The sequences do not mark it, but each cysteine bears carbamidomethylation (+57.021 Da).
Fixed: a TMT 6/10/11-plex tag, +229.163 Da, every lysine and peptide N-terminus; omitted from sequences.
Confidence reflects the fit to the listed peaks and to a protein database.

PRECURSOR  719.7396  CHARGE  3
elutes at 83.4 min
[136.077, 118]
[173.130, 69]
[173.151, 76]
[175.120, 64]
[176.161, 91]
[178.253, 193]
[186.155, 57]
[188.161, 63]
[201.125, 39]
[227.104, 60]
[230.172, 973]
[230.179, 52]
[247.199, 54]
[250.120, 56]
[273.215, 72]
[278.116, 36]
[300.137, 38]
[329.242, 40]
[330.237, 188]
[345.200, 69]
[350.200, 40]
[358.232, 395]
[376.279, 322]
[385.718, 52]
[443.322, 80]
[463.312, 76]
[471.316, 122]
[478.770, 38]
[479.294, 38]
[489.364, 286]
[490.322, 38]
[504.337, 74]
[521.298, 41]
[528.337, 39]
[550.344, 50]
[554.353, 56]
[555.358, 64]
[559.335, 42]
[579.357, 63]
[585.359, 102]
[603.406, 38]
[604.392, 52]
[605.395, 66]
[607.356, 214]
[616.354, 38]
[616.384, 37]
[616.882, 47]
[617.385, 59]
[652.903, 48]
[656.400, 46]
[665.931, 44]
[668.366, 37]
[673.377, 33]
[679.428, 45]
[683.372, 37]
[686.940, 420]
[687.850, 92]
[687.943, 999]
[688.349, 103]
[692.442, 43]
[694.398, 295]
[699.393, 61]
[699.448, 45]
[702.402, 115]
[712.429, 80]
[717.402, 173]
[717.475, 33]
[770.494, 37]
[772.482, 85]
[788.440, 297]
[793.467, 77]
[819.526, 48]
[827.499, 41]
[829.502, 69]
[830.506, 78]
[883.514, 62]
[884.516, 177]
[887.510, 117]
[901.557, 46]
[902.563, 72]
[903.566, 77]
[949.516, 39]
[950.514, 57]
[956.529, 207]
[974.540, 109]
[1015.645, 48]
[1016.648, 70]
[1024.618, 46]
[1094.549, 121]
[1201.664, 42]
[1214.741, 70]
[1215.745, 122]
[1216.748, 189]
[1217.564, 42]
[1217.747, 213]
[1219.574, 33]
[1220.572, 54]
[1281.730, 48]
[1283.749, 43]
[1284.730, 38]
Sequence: VTEGTAVSINYVSGSSK 99%
Formula: C88[13C]8H159N21[15N]2O32 | Calculated mass: 2156.1731 Da | Error: +11.1 ppm | Bonds covered: 13 of 16 | Protein match: Purine operon repressor, PurR (Dhaf_0089, B8FY53) | Location: 166-182 | Organism: Desulfitobacterium hafniense | Observed mass: 2156.197 Da
Assigned peaks: 376.279 is y1, 463.312 is y2, 550.344 is y3, 694.398 is y5, 793.467 is y6, 956.529 is y7, 478.770 is y7^2, 329.242 is b1, 559.335 is b3, 616.354 is b4, 717.402 is b5, 788.440 is b6, 887.510 is b7, 974.540 is b8, 1201.664 is b10, 699.393 is b5-H2O, 136.077 is imm(Y), 230.172 is whole tag

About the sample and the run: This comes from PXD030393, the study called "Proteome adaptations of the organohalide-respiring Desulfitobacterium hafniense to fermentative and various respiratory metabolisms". Sampled organism(s): Desulfitobacterium hafniense DCB-2. The sample: strain: DCB-2; material: cells; extract: OFF-Gel peptide fraction; fraction: 07. Proteolysis was carried out with trypsin. Instrument and fragmentation method: Orbitrap Fusion Lumos, HCD.